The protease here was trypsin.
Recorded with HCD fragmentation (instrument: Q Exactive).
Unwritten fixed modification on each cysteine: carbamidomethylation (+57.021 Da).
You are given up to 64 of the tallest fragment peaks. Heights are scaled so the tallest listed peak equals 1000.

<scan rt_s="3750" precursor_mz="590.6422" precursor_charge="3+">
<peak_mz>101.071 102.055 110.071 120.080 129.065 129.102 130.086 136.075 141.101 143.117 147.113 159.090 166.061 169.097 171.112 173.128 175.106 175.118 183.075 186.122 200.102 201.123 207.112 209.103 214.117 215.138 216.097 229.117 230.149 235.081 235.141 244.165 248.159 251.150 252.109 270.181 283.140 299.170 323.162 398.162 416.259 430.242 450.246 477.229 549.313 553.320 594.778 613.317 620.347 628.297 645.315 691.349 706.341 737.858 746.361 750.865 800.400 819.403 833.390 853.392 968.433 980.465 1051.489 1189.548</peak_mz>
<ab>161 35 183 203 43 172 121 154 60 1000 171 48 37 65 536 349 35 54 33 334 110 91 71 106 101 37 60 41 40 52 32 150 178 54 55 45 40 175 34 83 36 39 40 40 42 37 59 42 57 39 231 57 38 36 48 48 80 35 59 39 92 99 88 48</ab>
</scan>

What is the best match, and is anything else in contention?
AVVAQIHAFSTPANDTK (0.99)

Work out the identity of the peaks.
imm. Q	101.07
imm. H	110.07
imm. F	120.08
y1-H2O	129.10
y1-NH3	130.09
internal PA-CO	141.10
a2	143.12
y1	147.11
internal PA	169.10
b2	171.11
internal AQ	200.10
internal HA	209.10
y2-H2O	230.15
y2	248.16
internal IH	251.15
b3	270.18
internal PAN	283.14
internal VAQ	299.17
y6++	323.16
internal PAND	398.16
internal AQIH	450.25
y4	477.23
y11++	594.78
y6-NH3	628.30
y6	645.32
y13-H2O++	706.34
y7	746.36
y14++	750.87
y15++	800.40
y8	833.39
y9	980.47
y10	1051.49

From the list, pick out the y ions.
y1, y2, y4, y6, y7, y8, y9, y10, y11, y14 and y15.

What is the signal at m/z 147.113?
The peak at m/z 147.113 is y1: the last residue (K), charge 1+.

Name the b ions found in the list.
b2 and b3.

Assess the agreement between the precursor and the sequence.
The theoretical value, m/z 590.6442, yields a relative error of -3.4 ppm.